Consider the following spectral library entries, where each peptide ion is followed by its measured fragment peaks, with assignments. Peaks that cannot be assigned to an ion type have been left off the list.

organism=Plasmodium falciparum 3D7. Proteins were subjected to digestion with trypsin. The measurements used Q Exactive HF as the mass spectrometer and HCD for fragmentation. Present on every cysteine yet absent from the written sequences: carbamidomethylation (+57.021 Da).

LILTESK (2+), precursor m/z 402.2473
{74.061, 0.02} "imm. T"
{84.045, 0.14} "imm. E-H2O"
{84.081, 0.27} "imm. K-NH3"
{86.097, 1.00} "imm. L/I"
{101.108, 0.02} "imm. K"
{102.055, 0.08} "imm. E"
{129.102, 0.23} "y1-H2O"
{130.086, 0.14} "y1-NH3"
{147.113, 0.25} "y1"
{187.144, 0.02} "int LT-CO"
{197.129, 0.05} "int LT-H2O"
{199.181, 0.24} "a2"
{213.087, 0.02} "int TE-H2O"
{215.139, 0.03} "int LT"
{216.134, 0.04} "y2-H2O"
{227.175, 0.05} "b2"
{231.097, 0.02} "int TE"
{234.145, 0.15} "y2"
{345.178, 0.06} "y3-H2O"
{363.188, 0.04} "y3"
{464.235, 0.06} "y4"
{577.320, 0.06} "y5"
Confidence in the match: confident

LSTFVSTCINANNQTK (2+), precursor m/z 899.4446
{129.103, 0.25} "y1-H2O"
{133.043, 0.23} "imm. C(cam)"
{147.113, 0.17} "y1"
{173.129, 0.16} "a2"
{183.113, 0.21} "b2-H2O"
{201.123, 0.29} "b2"
{248.162, 0.34} "y2"
{284.161, 1.00} "b3-H2O"
{318.144, 0.38} "int STF-H2O"
{336.156, 0.37} "int STF"
{473.239, 0.15} "y4-NH3"
{490.262, 0.28} "y4"
{604.312, 0.36} "y5"
{675.341, 0.38} "y6"
{772.365, 0.20} "y7-NH3"
{789.379, 0.59} "y7"
{799.392, 0.42} "y14^2"
{902.457, 0.28} "y8"
{1045.487, 0.22} "y9-NH3"
{1062.502, 0.33} "y9"
{1146.529, 0.21} "y10-NH3"
{1163.551, 0.32} "y10"
{1233.546, 0.27} "y11-NH3"
{1250.577, 0.81} "y11"
{1349.657, 0.32} "y12"
Confidence in the match: confident

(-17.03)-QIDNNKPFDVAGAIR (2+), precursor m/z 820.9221
{120.081, 0.19} "imm. F"
{175.119, 0.19} "y1"
{197.128, 0.16} "a2"
{225.124, 0.08} "b2"
{228.135, 0.13} "int VAG"
{286.140, 0.10} "int DVA"
{388.183, 0.06} "b7-H2O^2"
{426.198, 0.07} "a4"
{433.208, 0.06} "int FDVA"
{454.191, 0.06} "b4"
{487.297, 0.09} "y5"
{551.218, 0.09} "b5-NH3"
{586.369, 0.31} "y6"
{679.305, 0.06} "b6-NH3"
{701.386, 0.09} "y7"
{848.457, 0.08} "y8"
{945.515, 1.00} "y9"
Confidence in the match: confident

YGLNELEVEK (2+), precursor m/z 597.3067
{84.045, 0.10} "imm. E-H2O"
{84.081, 0.19} "imm. K-NH3"
{86.097, 0.80} "imm. L/I"
{87.056, 0.07} "imm. N"
{102.055, 0.11} "imm. E"
{129.102, 0.23} "y1-H2O"
{130.086, 0.14} "y1-NH3"
{136.076, 1.00} "imm. Y"
{143.117, 0.08} "int GL-CO"
{147.112, 0.17} "y1"
{171.112, 0.03} "int GL"
{193.097, 0.07} "a2"
{201.124, 0.07} "int EV-CO"
{215.139, 0.04} "int EL-CO"
{221.091, 0.13} "b2"
{226.081, 0.03} "int NE-H2O"
{228.133, 0.04} "int LN"
{229.117, 0.04} "int EV"
{243.133, 0.06} "int EL"
{244.092, 0.10} "int NE"
{258.144, 0.08} "y2-H2O"
{276.156, 0.08} "y2"
{342.202, 0.03} "int LEV"
{357.175, 0.10} "int LNE"
{372.175, 0.03} "int ELE"
{375.223, 0.09} "y3"
{486.219, 0.05} "int NELE"
{504.270, 0.07} "y4"
{617.352, 0.07} "y5"
{746.387, 0.03} "y6"
{860.430, 0.05} "y7"
{1030.538, 0.04} "y9"
Confidence in the match: confident

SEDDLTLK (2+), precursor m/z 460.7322
{74.060, 0.06} "imm. T"
{84.045, 0.21} "imm. E-H2O"
{84.081, 0.38} "imm. K-NH3"
{86.097, 1.00} "imm. L/I"
{88.040, 0.09} "imm. D"
{102.055, 0.17} "imm. E"
{129.102, 0.39} "y1-H2O"
{130.086, 0.20} "y1-NH3"
{147.113, 0.31} "y1"
{189.087, 0.54} "a2"
{199.071, 0.05} "b2-H2O"
{217.082, 0.18} "b2"
{260.197, 0.16} "y2"
{312.155, 0.05} "int DLT-H2O"
{330.167, 0.04} "int DLT"
{344.145, 0.08} "int DDL"
{361.244, 0.14} "y3"
{445.193, 0.08} "int DDLT"
{474.327, 0.06} "y4"
{704.380, 0.09} "y6"
Confidence in the match: confident